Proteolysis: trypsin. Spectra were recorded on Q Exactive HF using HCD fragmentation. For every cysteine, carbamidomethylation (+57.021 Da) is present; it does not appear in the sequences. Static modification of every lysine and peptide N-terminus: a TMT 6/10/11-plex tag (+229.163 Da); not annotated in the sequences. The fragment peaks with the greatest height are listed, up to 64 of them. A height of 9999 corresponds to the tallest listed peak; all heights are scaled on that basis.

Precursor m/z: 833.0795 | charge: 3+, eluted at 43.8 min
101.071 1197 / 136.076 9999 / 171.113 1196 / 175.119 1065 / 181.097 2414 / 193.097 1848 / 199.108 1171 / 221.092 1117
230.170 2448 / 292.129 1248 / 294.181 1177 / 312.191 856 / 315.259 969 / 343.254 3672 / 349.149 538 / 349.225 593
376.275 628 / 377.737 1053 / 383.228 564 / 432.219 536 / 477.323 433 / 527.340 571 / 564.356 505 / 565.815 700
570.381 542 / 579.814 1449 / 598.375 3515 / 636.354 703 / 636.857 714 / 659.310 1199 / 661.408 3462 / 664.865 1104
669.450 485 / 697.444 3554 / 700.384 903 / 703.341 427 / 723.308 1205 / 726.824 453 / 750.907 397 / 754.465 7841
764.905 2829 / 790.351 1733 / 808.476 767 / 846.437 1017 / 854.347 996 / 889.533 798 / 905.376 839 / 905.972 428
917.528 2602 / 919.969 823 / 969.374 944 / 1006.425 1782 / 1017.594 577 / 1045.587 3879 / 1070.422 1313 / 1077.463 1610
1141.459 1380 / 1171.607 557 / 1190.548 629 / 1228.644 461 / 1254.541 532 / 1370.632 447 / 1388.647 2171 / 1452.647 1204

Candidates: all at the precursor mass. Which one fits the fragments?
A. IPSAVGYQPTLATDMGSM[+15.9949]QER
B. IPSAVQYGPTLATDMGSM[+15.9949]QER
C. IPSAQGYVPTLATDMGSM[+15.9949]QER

Option A. Matched b and y ions: 17 for A, 15 for B and 14 for C.

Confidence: confident
Peak labels:
- 136.076: imm(Y)
- 754.465: b_6
- 1045.587: b_8
- 343.254: b_1
- 697.444: b_5
- 598.375: b_4
- 917.528: b_7
- 230.170: whole tag
- 181.097: internal PT-18
- 1388.647: y_13-64
- 193.097: internal GY-28
- 1006.425: y_9-64
- 790.351: y_7-64
- 1077.463: y_10-64
- 1141.459: y_10
- 1070.422: y_9
- 292.129: internal YQ
- 723.308: y_6
- 1452.647: y_13
- 659.310: y_6-64
- 101.071: imm(Q)
- 171.113: internal AV
- 294.181: internal PTL-18
- 199.108: internal PT
- 221.092: internal GY
- 175.119: y_1
- 854.347: y_7
- 315.259: a_1
- 969.374: y_8
- 312.191: internal PTL
- 905.376: y_8-64
- 889.533: a_7
- 1190.548: y_11-64
- 1017.594: a_8
- 527.340: b_3
- 383.228: internal PTLA
- 570.381: a_4
- 349.149: internal GYQ
- 432.219: y_3
- 1254.541: y_11
- 669.450: a_5
- 726.824: y_13^2